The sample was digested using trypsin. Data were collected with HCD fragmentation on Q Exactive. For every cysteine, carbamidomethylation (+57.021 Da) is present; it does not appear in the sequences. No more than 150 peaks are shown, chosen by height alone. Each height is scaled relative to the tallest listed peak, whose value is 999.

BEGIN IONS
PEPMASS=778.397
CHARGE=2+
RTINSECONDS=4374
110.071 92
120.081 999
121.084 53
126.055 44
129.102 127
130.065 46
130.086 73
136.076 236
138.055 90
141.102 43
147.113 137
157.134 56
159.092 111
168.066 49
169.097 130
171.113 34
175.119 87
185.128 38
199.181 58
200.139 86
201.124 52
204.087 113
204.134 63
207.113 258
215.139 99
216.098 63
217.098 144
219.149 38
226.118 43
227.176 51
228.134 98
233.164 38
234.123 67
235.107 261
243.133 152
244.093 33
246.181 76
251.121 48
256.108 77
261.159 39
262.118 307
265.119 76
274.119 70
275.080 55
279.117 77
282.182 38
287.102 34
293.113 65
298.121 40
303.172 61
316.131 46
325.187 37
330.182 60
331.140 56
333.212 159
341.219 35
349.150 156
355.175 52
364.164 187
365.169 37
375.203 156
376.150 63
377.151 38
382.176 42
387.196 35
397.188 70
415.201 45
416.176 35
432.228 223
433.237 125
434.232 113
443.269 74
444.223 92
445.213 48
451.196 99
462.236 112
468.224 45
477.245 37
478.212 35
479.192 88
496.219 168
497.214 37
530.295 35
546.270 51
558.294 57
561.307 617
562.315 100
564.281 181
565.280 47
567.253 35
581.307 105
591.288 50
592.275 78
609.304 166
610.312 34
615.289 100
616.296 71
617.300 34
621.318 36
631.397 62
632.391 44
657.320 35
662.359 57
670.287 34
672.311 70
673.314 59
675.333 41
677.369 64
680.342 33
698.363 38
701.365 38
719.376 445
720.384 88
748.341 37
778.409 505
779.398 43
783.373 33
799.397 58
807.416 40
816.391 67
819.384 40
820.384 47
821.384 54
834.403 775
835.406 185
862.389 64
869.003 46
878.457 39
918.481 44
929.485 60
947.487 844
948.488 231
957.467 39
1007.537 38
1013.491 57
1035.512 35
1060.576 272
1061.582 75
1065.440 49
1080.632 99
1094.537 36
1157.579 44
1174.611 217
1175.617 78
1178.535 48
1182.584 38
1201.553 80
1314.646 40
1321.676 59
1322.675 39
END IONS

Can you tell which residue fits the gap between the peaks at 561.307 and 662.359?
The gap is 101.052, which matches threonine (T), residue mass 101.048.

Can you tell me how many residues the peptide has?
It has 14 residues.

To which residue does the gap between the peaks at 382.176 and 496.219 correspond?
The gap equals 114.043 and corresponds to asparagine (N), which has a residue mass of 114.043.

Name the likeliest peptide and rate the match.
FSFNLLDGTPMSVK
Est. probability: 0.99

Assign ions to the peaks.
147.113 [y1], 246.181 [y2], 333.212 [y3], 561.307 [y5], 662.359 [y6], 719.376 [y7], 834.403 [y8], 947.487 [y9], 1060.576 [y10], 1174.611 [y11], 1321.676 [y12], 235.107 [b2], 382.176 [b3], 496.219 [b4], 609.304 [b5], 129.102 [y1-H2O], 130.086 [y1-NH3], 701.365 [y7-H2O], 816.391 [y8-H2O], 929.485 [y9-H2O], 1157.579 [y11-NH3], 217.098 [b2-H2O], 364.164 [b3-H2O], 478.212 [b4-H2O], 479.192 [b4-NH3], 591.288 [b5-H2O], 592.275 [b5-NH3], 820.384 [b7-NH3], 207.113 [a2], 468.224 [a4], 581.307 [a5], 199.181 [int LL-CO], 200.139 [int NL-CO], 227.176 [int LL], 228.134 [int NL], 234.123 [int FN-CO], 262.118 [int FN], 298.121 [int PMS-H2O], 316.131 [int PMS], 331.140 [int SFN-H2O], 341.219 [int NLL], 349.150 [int SFN], 375.203 [int FNL], 415.201 [int PMSV], 462.236 [int SFNL], 120.081 [imm(F)], 121.084 [imm(F) 13C], 365.169 [b3-H2O 13C], 562.315 [y5 13C], 610.312 [b5 13C], 720.384 [y7 13C], 835.406 [y8 13C], 948.488 [y9 13C], 1061.582 [y10 13C], 1175.617 [y11 13C], 1322.675 [y12 13C]

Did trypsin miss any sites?
There are none.

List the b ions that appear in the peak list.
b2, b3, b4 and b5.

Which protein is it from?
Uncharacterized protein (PSYICH_LOCUS6101, A0A9P0CME9), residues 79 to 92.